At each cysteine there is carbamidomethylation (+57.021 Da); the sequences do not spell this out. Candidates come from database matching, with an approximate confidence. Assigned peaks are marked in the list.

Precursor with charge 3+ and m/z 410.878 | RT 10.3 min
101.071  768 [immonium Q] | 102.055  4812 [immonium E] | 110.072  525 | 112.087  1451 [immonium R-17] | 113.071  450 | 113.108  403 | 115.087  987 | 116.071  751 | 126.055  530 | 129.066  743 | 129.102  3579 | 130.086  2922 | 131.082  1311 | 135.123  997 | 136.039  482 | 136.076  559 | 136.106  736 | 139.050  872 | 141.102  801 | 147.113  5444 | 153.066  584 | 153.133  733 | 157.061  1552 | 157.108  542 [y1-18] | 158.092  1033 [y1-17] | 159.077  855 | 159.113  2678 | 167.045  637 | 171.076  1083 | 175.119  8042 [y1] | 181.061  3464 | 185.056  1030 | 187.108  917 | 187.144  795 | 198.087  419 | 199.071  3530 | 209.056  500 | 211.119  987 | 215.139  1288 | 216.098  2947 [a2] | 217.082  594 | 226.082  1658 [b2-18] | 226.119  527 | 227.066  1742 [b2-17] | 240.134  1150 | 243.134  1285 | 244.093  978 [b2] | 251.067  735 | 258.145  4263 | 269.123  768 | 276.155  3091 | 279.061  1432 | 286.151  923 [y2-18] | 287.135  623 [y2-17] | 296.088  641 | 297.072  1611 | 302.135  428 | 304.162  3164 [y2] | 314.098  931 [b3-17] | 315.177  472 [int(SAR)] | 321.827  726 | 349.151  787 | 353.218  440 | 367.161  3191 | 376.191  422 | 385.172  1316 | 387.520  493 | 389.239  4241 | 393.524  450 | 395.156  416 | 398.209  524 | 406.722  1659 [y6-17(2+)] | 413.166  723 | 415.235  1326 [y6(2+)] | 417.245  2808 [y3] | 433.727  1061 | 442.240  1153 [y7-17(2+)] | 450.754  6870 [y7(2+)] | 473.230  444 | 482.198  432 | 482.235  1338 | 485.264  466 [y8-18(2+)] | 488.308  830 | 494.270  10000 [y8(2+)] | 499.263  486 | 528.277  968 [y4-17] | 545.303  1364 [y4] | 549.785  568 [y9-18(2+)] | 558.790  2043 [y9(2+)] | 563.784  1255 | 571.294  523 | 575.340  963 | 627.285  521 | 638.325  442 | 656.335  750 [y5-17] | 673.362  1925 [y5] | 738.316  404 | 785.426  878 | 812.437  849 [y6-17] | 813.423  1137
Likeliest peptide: NESARQQLER
Estimated probability: 0.99
PTMs: none
Bonds covered: 9 of 9
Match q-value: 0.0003
Taxon: Mus musculus
Observed mass: 1229.612 Da

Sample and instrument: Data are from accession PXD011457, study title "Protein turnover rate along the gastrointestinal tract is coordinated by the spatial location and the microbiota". Material from Mus musculus was analysed. The sample: treatment: germ-free. Cleavage enzyme: trypsin. Dissociation method: HCD.